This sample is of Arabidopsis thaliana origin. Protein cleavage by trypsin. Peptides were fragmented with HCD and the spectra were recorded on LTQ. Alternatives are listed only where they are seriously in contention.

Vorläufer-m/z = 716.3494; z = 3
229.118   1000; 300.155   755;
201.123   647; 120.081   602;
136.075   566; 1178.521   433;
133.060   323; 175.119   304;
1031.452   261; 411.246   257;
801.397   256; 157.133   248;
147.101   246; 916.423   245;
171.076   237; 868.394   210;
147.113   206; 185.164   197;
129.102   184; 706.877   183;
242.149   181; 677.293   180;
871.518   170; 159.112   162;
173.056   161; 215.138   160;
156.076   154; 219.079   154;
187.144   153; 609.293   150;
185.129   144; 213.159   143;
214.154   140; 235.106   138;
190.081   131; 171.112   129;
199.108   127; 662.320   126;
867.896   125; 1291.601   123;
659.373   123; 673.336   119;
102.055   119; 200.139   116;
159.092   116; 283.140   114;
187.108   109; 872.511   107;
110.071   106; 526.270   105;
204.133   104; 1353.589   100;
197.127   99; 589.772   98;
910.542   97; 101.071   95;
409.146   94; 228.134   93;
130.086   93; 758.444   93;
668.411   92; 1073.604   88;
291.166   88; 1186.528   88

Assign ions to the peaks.
y(1) at 175.119, y(3) at 411.246, y(4) at 526.270, y(5) at 673.336, y(7) at 801.397, y(8) at 916.423, y(9) at 1031.452, y(10) at 1178.521, y(10)^2 at 589.772, y(11) at 1291.601, y(17)^2 at 867.896, b(2) at 229.118, b(3) at 300.155, a(2) at 201.123, AL-CO internal at 157.133, LG internal at 171.112, DG internal at 173.056, AL internal at 185.129, TI-CO internal at 187.144, TI-H2O internal at 197.127, TI internal at 215.138, LGG internal at 228.134, ALG internal at 242.149, imm. E at 102.055, imm. H at 110.071, imm. F at 120.081, y(17)^2+i at 868.394

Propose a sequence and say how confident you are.
VEALGGNGGTIFDDGAFDHVR (0.90)